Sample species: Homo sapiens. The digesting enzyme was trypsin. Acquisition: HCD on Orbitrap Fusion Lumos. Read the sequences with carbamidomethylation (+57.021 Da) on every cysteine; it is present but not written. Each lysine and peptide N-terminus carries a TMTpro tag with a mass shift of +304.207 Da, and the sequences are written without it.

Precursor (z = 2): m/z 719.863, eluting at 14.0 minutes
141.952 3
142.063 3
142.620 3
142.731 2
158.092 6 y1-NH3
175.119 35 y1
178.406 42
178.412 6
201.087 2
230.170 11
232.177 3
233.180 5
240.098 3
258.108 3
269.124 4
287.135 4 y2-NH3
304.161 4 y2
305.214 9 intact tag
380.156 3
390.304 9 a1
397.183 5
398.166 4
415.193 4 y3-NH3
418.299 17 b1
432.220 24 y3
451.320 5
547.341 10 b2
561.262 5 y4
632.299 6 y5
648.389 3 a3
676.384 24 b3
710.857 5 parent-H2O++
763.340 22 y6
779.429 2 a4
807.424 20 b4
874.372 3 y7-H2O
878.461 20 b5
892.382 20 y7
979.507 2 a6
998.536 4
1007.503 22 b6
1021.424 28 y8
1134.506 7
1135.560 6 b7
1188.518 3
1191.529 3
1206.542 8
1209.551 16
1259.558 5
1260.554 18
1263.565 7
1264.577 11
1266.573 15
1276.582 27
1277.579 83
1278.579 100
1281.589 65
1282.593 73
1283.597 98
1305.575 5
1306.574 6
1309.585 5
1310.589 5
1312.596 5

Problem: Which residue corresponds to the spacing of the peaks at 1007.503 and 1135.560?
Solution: For a gap of 128.057, the match is glutamine (Q), with residue mass 128.059.

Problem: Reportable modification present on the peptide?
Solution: None.

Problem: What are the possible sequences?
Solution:
- IEEMAEQER (prob. 0.99)

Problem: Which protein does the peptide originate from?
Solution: Nuclear pore complex protein Nup133 (NUP133, Q8WUM0), residues 992 to 1000.